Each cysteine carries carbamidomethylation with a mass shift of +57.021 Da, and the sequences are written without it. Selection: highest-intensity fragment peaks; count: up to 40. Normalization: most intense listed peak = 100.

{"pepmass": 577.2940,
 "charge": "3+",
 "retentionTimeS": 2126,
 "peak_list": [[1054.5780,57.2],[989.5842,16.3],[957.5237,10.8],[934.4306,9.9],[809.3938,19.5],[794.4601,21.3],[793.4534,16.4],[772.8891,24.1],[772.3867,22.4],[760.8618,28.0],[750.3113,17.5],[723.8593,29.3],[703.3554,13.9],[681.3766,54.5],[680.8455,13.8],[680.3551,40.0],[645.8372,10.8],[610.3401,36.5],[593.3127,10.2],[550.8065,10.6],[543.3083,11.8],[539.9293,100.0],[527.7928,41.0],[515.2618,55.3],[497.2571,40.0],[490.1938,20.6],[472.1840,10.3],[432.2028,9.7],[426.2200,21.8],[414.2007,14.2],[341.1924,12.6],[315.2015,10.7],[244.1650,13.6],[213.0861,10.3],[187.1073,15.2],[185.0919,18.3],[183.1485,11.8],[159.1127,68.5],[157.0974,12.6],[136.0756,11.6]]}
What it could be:
#1 SVPSSSMPYLALAHNR, 0.99
Modified residues: none; Formula: C75H120N22O23S; Explained intensity: 60%; Backbone bonds with an ion: 10 of 15; Order not shown by the fragments: S1-V2, H14-R16
Peak identities:
m/z 136.08: Y immonium
m/z 157.10: PS-28 internal
m/z 159.11: a2
m/z 185.09: PS internal
m/z 187.11: b2
m/z 341.19: y6^2+
m/z 426.22: y3
m/z 490.19: PSSSM internal
m/z 497.26: y4
m/z 515.26: y14^3+
m/z 527.79: y9^2+
m/z 593.31: y10^2+
m/z 610.34: y5
m/z 681.38: y6
m/z 723.86: y13^2+
m/z 772.39: y14^2+
m/z 772.89: y14^2+ 13C
m/z 794.46: y7
m/z 957.52: y8
m/z 1054.58: y9
Probably co-isolated: LPDDGDEPVLHLDAPK, 3+, precursor 577.62. Ions: y2 244.17, y3 315.20, y5 543.31, y7 793.45, y9 989.58

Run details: Recorded for this sample: run type: standard; material: synthetic tryptic peptide pool. Instrument: Orbitrap Fusion ETD; fragmentation: HCD. Origin: chemical peptide synthesis.